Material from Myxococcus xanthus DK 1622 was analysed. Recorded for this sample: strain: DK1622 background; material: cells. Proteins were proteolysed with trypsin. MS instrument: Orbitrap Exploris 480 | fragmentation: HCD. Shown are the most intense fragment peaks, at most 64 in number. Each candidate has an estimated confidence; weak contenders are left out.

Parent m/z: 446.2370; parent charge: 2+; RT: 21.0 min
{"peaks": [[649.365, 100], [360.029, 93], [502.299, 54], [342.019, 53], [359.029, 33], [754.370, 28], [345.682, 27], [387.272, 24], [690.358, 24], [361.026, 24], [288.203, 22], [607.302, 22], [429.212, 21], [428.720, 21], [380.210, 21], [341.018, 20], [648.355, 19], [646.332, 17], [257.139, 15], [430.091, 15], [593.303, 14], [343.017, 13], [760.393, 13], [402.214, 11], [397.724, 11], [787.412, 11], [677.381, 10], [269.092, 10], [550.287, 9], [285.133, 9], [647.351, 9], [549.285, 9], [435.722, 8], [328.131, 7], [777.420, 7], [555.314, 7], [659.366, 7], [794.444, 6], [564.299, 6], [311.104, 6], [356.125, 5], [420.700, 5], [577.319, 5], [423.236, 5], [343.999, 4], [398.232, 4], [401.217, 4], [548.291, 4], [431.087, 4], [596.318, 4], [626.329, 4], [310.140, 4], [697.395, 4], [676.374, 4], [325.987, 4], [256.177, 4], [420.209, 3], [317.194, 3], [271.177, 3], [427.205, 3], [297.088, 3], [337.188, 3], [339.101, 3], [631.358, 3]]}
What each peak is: y2 +LR 288.203; y3 +V 387.272; y4 +D 502.299; y5 +F 649.365; y6 +Q 777.420; y2-NH3 271.177; y5-H2O 631.358; y6-NH3 760.393; y6-H2O^2 380.210
ID: NQFDVLR
Conf.: 99%
Mods: none | Elemental formula: C39H62N12O12 | Mass error: -1.8 ppm | Explained intensity: 27% | Backbone bonds with an ion: 5 of 6